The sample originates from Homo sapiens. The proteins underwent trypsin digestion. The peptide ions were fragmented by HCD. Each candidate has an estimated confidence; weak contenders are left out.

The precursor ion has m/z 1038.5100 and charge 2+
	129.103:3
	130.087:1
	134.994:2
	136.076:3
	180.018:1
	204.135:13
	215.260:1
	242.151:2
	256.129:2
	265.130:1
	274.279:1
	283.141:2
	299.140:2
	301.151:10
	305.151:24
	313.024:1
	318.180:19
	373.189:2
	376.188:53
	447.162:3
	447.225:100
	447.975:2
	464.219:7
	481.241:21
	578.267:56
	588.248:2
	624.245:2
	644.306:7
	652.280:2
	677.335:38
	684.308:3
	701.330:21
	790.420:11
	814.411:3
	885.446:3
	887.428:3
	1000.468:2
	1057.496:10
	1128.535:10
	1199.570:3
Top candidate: [+42.0106]-YVAAMVLSAAGDALGYYNGK
Est. probability: 99%
Alternative assignments: none found
Mods: acetylation on the N-terminus | Formula: C94H142N22O29S | Error: +1.0 ppm | Cleavages seen: 17 of 19 | Organism: Homo sapiens | Measured neutral mass: 2075.005 Da | Residues the ladder does not order: Y1-V2, G19-K20
Fragment ions:
- y2, 204.135
- y3, 318.180
- y4, 481.241
- y5, 644.306
- y6, 701.330
- y7, 814.411
- y8, 885.446
- y9, 1000.468
- y10, 1057.496
- y11, 1128.535
- y12, 1199.570
- b2, 305.151
- b3, 376.188
- b4, 447.225
- b5, 578.267
- b6, 677.335
- b7, 790.420
- y1-H2O, 129.103
- y1-NH3, 130.087
- y3-NH3, 301.151
- y4-NH3, 464.219
- internal VAA, 242.151
- internal VAAM, 373.189
- immonium Y, 136.076